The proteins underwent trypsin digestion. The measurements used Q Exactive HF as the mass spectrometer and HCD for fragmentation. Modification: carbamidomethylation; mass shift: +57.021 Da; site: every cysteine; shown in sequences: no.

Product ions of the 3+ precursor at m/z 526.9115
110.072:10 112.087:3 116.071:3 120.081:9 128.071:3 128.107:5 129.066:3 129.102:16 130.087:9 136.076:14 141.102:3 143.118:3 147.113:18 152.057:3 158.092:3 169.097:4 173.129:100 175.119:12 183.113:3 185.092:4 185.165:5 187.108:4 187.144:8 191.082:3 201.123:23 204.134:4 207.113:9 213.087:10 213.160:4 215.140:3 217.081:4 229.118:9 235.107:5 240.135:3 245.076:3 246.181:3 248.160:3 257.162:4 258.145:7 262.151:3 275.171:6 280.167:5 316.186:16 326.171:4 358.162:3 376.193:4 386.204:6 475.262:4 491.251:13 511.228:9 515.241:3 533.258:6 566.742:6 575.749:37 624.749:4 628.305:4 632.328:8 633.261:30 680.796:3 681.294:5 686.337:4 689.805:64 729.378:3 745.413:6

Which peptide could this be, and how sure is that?
SILDECN[Deamidated]DRVNSR
P(correct): 0.95

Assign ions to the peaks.
175.119 is y1, 262.151 is y2, 376.193 is y3, 475.262 is y4, 316.186 is y5(2+), 511.228 is y8(2+), 575.749 is y9(2+), 633.261 is y10(2+), 689.805 is y11(2+), 201.123 is b2, 158.092 is y1-17, 566.742 is y9-18(2+), 624.749 is y10-17(2+), 680.796 is y11-18(2+), 681.294 is y11-17(2+), 183.113 is b2-18, 173.129 is a2, 217.081 is DE-28 internal, 229.118 is LD internal, 245.076 is DE internal, 358.162 is LDE internal, 112.087 is imm. R-17

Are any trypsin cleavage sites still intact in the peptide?
1, after R9.

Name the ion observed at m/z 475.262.
The peak at m/z 475.262 is assigned to y4, which represents the last 4 residues (VNSR), charge 1+.